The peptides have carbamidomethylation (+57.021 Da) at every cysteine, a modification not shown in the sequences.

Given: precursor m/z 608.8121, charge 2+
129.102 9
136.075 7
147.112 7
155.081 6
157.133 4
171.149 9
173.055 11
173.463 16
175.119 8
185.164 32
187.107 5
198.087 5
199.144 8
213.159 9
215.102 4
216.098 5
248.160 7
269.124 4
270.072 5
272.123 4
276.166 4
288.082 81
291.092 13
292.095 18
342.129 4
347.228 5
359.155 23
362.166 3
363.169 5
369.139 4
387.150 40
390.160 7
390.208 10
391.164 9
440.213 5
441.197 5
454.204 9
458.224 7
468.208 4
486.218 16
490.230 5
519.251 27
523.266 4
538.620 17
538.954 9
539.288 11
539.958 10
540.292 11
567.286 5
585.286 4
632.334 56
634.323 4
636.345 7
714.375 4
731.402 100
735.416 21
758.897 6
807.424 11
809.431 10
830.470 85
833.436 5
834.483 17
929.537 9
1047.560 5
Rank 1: DGDVVVLENTR
Match confidence: 0.99
Modified residues: none | Mass error: +0.1 ppm | Backbone bonds with an ion: 9 of 10 | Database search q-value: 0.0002 | Observed mass: 1215.610 Da | Order not shown by the fragments: D1-G2
Peak assignments: {"171.149": "internal VV-CO", "173.055": "b2", "175.119": "y1", "185.164": "internal VL-CO", "187.107": "internal DV-CO", "198.087": "internal NT-H2O", "199.144": "internal VV", "213.159": "internal VL", "215.102": "internal DV", "216.098": "internal NT", "270.072": "b3-H2O", "272.123": "internal GDV", "276.166": "y2", "288.082": "b3", "359.155": "a4", "369.139": "b4-H2O", "387.150": "b4", "390.208": "y3", "458.224": "a5", "468.208": "b5-H2O", "486.218": "b5", "519.251": "y4", "585.286": "b6", "632.334": "y5", "714.375": "y6-NH3", "731.402": "y6", "830.470": "y7", "929.537": "y8"}

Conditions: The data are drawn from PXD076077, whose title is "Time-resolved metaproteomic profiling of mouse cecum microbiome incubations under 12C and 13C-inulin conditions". Enzymatic digestion was performed using trypsin. The measurements used Orbitrap Fusion as the mass spectrometer and HCD for fragmentation.